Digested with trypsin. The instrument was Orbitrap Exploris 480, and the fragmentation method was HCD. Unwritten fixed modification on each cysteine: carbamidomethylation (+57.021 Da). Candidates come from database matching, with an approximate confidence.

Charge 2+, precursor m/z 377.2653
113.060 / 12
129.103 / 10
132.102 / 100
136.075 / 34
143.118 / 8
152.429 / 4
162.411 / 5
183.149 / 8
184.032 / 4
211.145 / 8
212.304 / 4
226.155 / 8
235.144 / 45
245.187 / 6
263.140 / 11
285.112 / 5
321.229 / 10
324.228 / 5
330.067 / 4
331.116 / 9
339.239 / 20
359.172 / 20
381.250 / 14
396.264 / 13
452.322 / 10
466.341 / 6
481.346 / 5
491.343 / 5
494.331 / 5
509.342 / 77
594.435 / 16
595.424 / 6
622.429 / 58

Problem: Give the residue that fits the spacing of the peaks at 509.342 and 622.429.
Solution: For a gap of 113.087, the match is leucine or isoleucine (L/I), with residue mass 113.084.

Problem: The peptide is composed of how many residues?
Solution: A total of 7 residues.

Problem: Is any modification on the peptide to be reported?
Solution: Modifications to report: none.

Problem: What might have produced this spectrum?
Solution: KPIIGIL
ID confidence: 0.95

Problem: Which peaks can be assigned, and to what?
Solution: 132.102 is y1, 509.342 is b5, 622.429 is b6, 339.239 is b3, 594.435 is a6, 381.250 is PIIG internal, 452.322 is b4, 321.229 is b3-18, 211.145 is PI internal, 226.155 is b2, 183.149 is PI-28 internal, 245.187 is y2, 481.346 is a5, 494.331 is PIIGI internal, 324.228 is PII internal